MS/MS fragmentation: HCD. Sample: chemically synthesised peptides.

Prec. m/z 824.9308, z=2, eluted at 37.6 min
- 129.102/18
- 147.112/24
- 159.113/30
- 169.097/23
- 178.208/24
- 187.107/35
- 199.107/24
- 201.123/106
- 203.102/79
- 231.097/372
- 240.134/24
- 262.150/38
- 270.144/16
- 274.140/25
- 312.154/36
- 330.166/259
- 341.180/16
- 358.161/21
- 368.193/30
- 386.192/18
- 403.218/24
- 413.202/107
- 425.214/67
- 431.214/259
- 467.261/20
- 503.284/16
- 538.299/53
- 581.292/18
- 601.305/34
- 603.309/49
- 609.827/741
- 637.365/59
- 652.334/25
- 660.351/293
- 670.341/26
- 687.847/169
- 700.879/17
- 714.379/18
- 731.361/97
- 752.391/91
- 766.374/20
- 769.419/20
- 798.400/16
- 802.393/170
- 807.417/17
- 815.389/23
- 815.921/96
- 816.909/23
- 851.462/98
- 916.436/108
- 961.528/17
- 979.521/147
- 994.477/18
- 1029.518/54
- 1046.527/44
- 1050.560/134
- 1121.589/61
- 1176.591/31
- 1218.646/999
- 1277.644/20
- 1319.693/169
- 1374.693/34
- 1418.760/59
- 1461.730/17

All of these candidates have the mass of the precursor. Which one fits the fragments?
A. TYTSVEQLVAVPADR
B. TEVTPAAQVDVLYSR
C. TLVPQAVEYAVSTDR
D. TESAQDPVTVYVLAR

It's B: TEVTPAAQVDVLYSR. Matched b and y ions by option: 0 for A, 19 for B, 0 for C and 2 for D.

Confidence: 0.99
Fragment assignments: 169.097: internal PA | 199.107: internal TP | 201.123: internal VT | 203.102: a2 | 231.097: b2 | 240.134: internal PAA | 262.150: y2 | 270.144: internal TPA | 312.154: b3-H2O | 330.166: b3 | 341.180: internal TPAA | 368.193: internal PAAQ | 403.218: a4 | 413.202: b4-H2O | 425.214: y3 | 431.214: b4 | 467.261: internal PAAQV | 538.299: y4 | 581.292: b6-H2O | 609.827: y11^2+ | 637.365: y5 | 652.334: b7-H2O | 660.351: y12^2+ | 670.341: b7 | 700.879: y13-H2O^2+ | 752.391: y6 | 798.400: b8 | 815.921: prec-H2O^2+ | 851.462: y7 | 979.521: y8 | 994.477: b10-H2O | 1050.560: y9 | 1121.589: y10 | 1218.646: y11 | 1319.693: y12 | 1418.760: y13
Probably mixed in: SVSPTFLNPSDENLK [z=2] - 147.112: y1 | 187.107: b2 | 274.140: b3 | 503.284: y4 | 802.393: y7 | 916.436: y8 | 1029.518: y9 | 1176.591: y10 | 1277.644: y11 | 1374.693: y12 | 1461.730: y13